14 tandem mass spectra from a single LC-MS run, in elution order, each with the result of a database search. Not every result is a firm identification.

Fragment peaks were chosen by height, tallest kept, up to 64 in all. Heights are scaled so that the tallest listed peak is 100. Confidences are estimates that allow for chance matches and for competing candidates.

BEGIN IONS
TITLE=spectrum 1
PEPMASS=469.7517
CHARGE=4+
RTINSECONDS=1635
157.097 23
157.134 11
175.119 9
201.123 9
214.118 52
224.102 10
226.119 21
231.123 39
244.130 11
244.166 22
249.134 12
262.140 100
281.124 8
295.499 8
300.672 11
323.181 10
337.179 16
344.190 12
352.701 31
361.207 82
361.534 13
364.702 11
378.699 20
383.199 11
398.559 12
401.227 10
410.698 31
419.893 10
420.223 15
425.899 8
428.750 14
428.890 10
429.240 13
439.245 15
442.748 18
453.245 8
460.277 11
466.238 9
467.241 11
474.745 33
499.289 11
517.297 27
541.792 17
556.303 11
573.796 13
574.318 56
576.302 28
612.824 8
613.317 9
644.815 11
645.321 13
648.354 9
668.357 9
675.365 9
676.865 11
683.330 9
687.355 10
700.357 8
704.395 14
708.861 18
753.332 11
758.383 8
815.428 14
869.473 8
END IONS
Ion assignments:
262.140 y2
361.207 y3
574.318 y6
214.118 GGV internal
474.745 b8^2+
352.701 b6^2+
517.297 y5
157.097 GV internal
708.861 b14^2+
704.395 b6
815.428 y9
344.190 b6-17^2+
249.134 b2-17
460.277 y4
499.289 y5-18
244.130 y2-18
556.303 y6-18
401.227 b7^2+
675.365 y7
Ranked matches:
1. KHARPNPM[+15.9949]LGT[-18.0106]TGGVVDK	more likely than not, 80%
2. KHARPNPM[+15.9949]LGTT[-18.0106]GGVVDK	less likely, 5%
3. other	less likely, 15%
Localization is not certain.
Protein's organism: Cupriavidus metallidurans

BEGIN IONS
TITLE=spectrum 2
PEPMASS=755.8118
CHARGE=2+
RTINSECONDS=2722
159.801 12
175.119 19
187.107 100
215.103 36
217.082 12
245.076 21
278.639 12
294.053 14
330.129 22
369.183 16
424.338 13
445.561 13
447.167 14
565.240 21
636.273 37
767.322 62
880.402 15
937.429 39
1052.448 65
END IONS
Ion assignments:
187.107 a2
1052.448 y9
767.322 y6
937.429 y8
636.273 y5
215.103 b2
330.129 b3
245.076 DE internal
565.240 y4
175.119 y1
880.402 y7
447.167 y3-17
217.082 DE-28 internal
Ranked matches:
1. DVDEN[+0.9840]GIMATC[+57.0215]ER	highly likely, 90%
Chemical formula: C58H95N17O26S2; Explained intensity: 85%; Protein's organism: Cupriavidus metallidurans

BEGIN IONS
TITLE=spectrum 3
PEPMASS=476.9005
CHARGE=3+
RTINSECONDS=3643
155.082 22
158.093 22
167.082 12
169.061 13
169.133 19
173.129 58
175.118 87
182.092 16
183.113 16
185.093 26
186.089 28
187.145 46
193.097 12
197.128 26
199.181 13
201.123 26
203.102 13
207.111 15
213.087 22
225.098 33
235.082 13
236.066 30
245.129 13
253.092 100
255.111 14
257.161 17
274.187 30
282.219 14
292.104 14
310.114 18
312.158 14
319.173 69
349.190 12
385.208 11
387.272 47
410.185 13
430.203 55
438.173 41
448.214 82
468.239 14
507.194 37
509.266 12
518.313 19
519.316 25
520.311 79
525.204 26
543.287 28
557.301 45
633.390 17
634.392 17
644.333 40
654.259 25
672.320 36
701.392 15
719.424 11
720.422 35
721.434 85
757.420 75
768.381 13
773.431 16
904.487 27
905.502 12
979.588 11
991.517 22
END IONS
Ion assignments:
253.092 b2
175.118 y1
448.214 y4
757.420 y7
319.173 y3
430.203 y4-18
438.173 b4
644.333 y6
507.194 b5-18
225.098 a2
543.287 y5-18
186.089 GQ internal
904.487 y8
197.128 LT[-18.0106] internal
525.204 b5
654.259 b6-18
991.517 y9
158.093 y1-17
169.133 LT[-18.0106]-28 internal
310.114 b3
292.104 b3-18
235.082 b2-18
Ranked matches:
1. DHGQSFLT[-18.0106]LESGR	more likely than not, 65%
2. DHGQSFLTLE[-18.0106]SGR	less likely, 15%
3. other	less likely, 20%
Localization is not certain.

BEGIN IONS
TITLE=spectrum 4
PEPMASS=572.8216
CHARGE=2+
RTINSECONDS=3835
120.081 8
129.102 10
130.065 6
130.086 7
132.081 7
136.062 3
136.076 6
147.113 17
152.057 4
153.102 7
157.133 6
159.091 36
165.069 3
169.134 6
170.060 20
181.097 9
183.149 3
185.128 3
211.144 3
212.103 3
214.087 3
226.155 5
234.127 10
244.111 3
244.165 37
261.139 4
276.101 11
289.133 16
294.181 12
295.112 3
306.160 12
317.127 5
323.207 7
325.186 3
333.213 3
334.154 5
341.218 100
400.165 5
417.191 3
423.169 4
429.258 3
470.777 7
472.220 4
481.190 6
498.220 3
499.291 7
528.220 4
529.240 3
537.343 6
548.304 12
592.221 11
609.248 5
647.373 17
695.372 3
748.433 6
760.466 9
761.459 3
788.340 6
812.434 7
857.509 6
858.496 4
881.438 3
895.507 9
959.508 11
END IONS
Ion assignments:
647.373 y7
147.113 y1
548.304 y6
129.102 y1-18
120.081 immonium F
812.434 b9
470.777 y10^2+
130.086 y1-17
499.291 y11^2+
857.509 y9
429.258 y9^2+
333.213 y3
Ranked matches:
1. FGT[-18.0106]PLVSGASVK	highly likely, 90%
Chemical formula: C53H85N13O15; Explained intensity: 18%; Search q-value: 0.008; Protein's organism: Cupriavidus metallidurans

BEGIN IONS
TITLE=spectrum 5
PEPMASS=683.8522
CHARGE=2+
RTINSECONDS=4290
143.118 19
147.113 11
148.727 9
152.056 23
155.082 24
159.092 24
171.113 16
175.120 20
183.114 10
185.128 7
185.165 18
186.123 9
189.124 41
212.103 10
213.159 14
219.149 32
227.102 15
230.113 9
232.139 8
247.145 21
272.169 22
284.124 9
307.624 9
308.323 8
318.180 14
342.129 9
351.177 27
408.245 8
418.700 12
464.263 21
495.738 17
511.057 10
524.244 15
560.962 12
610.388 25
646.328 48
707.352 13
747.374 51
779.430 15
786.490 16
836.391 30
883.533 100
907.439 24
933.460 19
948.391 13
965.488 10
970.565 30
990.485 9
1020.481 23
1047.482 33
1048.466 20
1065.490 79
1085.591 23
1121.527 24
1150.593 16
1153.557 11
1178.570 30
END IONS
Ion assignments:
1065.490 b11
189.124 y2
1047.482 b11-18
1178.570 b12
836.391 b8
351.177 b3
907.439 b9
464.263 b4
1048.466 b11-17
495.738 b10-18^2+
171.113 y2-18
1150.593 a12
524.244 b11-18^2+
707.352 b7
418.700 b8^2+
212.103 ATG-18 internal
186.123 a2
230.113 ATG internal
Ranked matches:
1. NVHIGADEATGLVA	almost certain, 99%
Chemical formula: C58H95N17O21; Explained intensity: 35%; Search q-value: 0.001; Protein's organism: Cupriavidus metallidurans

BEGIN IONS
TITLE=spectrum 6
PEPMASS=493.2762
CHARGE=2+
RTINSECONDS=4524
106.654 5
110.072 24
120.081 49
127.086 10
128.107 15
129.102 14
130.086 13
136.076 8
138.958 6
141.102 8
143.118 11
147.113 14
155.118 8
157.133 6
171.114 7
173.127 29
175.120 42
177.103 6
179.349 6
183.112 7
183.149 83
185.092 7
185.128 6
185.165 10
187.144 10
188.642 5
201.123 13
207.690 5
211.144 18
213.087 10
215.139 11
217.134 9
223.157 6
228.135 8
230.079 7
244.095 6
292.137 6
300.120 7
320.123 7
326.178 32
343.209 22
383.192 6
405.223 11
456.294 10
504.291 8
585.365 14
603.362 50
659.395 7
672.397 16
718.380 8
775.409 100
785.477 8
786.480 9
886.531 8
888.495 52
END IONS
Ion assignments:
775.409 y7
183.149 a2
888.495 y8
603.362 y5
120.081 immonium F
175.120 y1
343.209 y3
211.144 b2
143.118 LG-28 internal
456.294 y4
320.123 GDF internal
171.114 LG internal
383.192 b4
Ranked matches:
1. PLGDFIPAR	almost certain, 99%
Chemical formula: C46H72N12O12; Explained intensity: 52%; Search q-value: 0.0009; Protein's organism: Cupriavidus metallidurans

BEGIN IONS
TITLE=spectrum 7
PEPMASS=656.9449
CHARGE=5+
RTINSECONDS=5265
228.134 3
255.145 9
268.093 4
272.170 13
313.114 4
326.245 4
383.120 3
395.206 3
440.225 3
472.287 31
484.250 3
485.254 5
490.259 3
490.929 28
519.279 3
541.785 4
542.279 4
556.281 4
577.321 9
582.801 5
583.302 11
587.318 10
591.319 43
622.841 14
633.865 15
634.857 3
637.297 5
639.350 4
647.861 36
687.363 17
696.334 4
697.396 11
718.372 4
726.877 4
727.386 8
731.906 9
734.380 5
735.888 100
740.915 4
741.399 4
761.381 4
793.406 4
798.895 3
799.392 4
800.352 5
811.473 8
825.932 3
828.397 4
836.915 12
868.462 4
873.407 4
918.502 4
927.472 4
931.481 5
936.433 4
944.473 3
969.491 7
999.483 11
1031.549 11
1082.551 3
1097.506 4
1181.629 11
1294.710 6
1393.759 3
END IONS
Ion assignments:
735.888 y13^2+
591.319 b10^2+
647.861 b11^2+
472.287 y4
490.929 y13^3+
687.363 y12^2+
622.841 y11^2+
272.170 y2
836.915 y15^2+
1181.629 b10
697.396 b12^2+
1031.549 y9
583.302 YHK[+57.0215]P internal
587.318 y5
255.145 y2-17
731.906 b13-18^2+
811.473 b6
727.386 y13-17^2+
1294.710 b11
734.380 y6
931.481 y25^3+
582.801 b10-17^2+
740.915 b13^2+
639.350 b11-17^2+
828.397 y15-17^2+
326.245 b3
726.877 y13-18^2+
793.406 y14^2+
944.473 y17^2+
228.134 y4-17^2+
440.225 PEGR internal
1393.759 b12
Ranked matches:
1. VLLYHK[+57.0215]PSGEIVSQSDPEGRPTVFDSLPR	about even, 50%
2. VLLYH[+57.0215]KPSGEIVSQSDPEGRPTVFDSLPR	less likely, 15%
3. [+57.0215]-VLLYHKPSGEIVSQSDPEGRPTVFDSLPR	less likely, 5%
4. other	less likely, 30%
Localization is not certain.

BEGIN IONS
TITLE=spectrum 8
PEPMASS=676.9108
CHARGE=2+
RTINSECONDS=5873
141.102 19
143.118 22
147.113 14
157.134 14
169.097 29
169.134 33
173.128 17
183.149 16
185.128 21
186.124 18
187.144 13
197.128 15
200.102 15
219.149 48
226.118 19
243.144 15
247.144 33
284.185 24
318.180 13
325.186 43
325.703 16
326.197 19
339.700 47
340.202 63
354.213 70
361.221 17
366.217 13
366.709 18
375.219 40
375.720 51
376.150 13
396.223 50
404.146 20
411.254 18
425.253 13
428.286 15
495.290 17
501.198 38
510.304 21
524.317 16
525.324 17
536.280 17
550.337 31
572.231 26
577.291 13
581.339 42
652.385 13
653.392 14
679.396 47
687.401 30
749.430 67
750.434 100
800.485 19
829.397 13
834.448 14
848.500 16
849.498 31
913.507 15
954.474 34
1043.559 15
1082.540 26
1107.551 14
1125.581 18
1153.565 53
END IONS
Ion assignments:
325.186 b4-18
687.401 y7
185.128 b2
800.485 y8
147.113 y1
157.134 a2
Ranked matches:
1. IATGPLLAN[+0.9840]ALAVK	less likely, 25%
2. other	more likely than not, 75%

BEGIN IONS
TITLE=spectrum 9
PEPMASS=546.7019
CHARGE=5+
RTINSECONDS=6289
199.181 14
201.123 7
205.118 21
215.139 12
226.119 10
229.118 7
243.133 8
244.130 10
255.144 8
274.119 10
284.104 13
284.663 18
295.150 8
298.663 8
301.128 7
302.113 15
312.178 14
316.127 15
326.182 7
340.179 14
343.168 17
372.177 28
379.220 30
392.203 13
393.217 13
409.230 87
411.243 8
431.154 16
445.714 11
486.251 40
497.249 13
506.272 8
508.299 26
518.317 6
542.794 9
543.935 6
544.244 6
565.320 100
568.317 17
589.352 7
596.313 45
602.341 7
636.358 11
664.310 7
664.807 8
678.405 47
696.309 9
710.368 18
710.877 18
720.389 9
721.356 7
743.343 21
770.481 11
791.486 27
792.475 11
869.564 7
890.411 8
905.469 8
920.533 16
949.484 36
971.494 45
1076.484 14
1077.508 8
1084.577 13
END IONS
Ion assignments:
971.494 b9
486.251 b9^2+
949.484 y8
508.299 y4
710.368 y13^2+
312.178 y2
1084.577 b10
393.217 b7^2+
636.358 y5
542.794 b10^2+
506.272 b4
411.243 y3
295.150 y2-17
Ranked matches:
1. RYVSPT[-18.0106]VADLLIGGLDKPTDQPVHR	less likely, 30%
2. RYVSPTVAD[-18.0106]LLIGGLDKPTDQPVHR	less likely, 5%
3. other	more likely than not, 65%
Localization is not certain.

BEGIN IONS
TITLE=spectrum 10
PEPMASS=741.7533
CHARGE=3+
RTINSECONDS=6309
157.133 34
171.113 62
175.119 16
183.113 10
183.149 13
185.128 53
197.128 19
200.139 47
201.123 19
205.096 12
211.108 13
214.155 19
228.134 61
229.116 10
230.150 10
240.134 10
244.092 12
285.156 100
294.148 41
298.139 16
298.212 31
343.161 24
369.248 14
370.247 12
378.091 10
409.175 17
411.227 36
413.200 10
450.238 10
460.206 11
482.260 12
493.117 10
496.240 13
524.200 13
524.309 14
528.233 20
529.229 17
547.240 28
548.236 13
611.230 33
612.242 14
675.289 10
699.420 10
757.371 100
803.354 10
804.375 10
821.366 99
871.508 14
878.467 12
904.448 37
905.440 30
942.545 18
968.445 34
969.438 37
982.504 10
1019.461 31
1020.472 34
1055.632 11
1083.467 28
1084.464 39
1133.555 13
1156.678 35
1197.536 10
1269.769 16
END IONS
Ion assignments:
185.128 b2
1156.678 y10
157.133 a2
298.212 b3
942.545 y8
1269.769 y11
175.119 y1
871.508 y7
369.248 b4
878.467 y16^2+
1055.632 y9
699.420 y12^2+
Ranked matches:
1. ALLAVDGAN[+0.9840]QITLANQIVNKR	highly likely, 90%
2. ALLAVDGANQ[+0.9840]ITLANQIVNKR	less likely, 5%
Localization is not certain.
Chemical formula: C96H167N29O31; Explained intensity: 17%; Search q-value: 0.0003; Protein's organism: Cupriavidus metallidurans

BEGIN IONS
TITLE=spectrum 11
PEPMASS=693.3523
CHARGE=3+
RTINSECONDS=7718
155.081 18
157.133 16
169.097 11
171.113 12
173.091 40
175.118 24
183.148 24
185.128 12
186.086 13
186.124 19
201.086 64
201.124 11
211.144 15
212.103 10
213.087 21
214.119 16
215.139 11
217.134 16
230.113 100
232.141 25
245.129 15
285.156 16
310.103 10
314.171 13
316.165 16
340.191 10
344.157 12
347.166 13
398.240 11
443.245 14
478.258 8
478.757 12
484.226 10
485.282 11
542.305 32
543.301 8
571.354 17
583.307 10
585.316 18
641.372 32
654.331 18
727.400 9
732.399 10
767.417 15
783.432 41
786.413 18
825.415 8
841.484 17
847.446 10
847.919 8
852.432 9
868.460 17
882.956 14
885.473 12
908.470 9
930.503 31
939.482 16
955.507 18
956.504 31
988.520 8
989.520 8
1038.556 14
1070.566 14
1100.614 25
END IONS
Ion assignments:
201.086 b2
173.091 a2
641.372 y6
542.305 y5
930.503 y18-18^2+
175.118 y1
841.484 y8
939.482 y18^2+
882.956 y17^2+
314.171 b3
485.282 y4
847.446 y16^2+
543.301 y10^2+
Ranked matches:
1. AELADDVTVGPFSIVGPNVR with a sodium ion in place of a proton (+21.982 Da); the site is not settled	about even, 40%
2. other	about even, 60%

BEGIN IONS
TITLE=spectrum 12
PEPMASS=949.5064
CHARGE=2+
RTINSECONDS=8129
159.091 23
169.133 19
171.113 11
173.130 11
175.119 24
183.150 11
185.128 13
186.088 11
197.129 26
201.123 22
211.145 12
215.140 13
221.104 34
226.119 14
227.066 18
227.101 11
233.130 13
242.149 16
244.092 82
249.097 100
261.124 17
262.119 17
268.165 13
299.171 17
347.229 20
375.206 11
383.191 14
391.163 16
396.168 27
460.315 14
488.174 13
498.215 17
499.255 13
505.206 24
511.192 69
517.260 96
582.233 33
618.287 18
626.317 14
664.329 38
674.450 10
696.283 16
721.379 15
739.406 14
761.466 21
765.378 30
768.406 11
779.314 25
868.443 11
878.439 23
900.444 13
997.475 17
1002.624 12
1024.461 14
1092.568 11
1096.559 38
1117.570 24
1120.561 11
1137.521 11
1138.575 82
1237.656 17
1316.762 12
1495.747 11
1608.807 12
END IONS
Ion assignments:
249.097 b2
511.192 b4
221.104 a2
582.233 b5
396.168 b3
779.314 b7-18
761.466 y7
347.229 y3
696.283 b6
460.315 y4
1024.461 b9
1002.624 y9
1316.762 y12
1137.521 b10
674.450 y6
Ranked matches:
1. [-18.0106]-EHFDANTVQLSTLLSIK	more likely than not, 70%
2. other	less likely, 30%

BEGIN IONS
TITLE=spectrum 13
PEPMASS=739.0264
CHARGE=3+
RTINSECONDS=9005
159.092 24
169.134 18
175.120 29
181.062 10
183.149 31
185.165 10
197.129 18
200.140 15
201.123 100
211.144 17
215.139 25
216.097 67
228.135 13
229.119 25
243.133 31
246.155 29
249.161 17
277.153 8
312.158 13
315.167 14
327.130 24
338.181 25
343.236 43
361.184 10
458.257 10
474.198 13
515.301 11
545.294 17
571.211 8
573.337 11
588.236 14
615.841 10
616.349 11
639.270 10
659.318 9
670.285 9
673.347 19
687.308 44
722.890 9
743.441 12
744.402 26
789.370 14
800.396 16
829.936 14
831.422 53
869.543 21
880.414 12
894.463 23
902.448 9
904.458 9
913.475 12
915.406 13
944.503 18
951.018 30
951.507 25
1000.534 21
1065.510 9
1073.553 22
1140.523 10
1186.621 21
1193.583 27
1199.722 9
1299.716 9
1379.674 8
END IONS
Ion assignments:
201.123 a2
246.155 y2
175.120 y1
229.119 b2
743.441 y7
573.337 y5
361.184 y3
Ranked matches:
1. DIEPGEELFYDYGLVIDAR as its M+1 isotope	highly likely, 90%
Chemical formula: C101H148N22O34; Explained intensity: 17%; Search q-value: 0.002; Protein's organism: Cupriavidus metallidurans

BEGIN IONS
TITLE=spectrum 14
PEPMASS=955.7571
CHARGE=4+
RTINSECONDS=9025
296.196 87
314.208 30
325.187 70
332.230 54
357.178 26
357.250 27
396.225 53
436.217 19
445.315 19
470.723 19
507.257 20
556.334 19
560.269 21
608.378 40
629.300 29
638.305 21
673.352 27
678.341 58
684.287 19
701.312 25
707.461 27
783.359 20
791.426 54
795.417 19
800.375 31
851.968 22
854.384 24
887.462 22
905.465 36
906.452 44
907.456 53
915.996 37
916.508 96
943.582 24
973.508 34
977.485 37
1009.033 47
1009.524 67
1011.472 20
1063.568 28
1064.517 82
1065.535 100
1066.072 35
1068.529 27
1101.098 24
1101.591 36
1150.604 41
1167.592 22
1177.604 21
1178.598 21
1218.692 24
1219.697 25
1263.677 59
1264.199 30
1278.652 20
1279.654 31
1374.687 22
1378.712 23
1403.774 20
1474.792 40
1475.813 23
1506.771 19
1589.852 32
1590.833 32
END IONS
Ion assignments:
296.196 b3-18
325.187 VQP internal
332.230 y2
396.225 PNLA internal
1009.033 y18^2+
608.378 y4
1474.792 y12
915.996 y16^2+
905.465 b8
1101.591 y20^2+ isotope
973.508 y17^2+
1589.852 y13
314.208 b3
1068.529 b9
357.178 LADG internal
1219.697 y9 isotope
943.582 y7
1101.098 y20^2+
1218.692 y9
1167.592 b10
887.462 b8-18
851.968 y14^2+
1374.687 b12-18
1403.774 y11
445.315 y3
1506.771 b13
556.334 b5
795.417 y13^2+
Ranked matches:
1. VTIIEFSDYVQPNLALADGAIDANAFQHVVYLK[+57.0215]K	more likely than not, 65%
2. VTIIEFSDYVQPNLALADGAIDANAFQHVVYLKK[+57.0215]	less likely, 5%
3. other	less likely, 30%
Localization is not certain.

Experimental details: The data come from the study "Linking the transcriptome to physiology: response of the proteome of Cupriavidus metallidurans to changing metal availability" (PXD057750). Source organism: Cupriavidus metallidurans CH34. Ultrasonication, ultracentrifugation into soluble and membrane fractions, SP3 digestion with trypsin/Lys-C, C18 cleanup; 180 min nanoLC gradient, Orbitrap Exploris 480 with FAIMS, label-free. enzyme=trypsin. Fragment spectra were generated by HCD and measured on Orbitrap Exploris 480.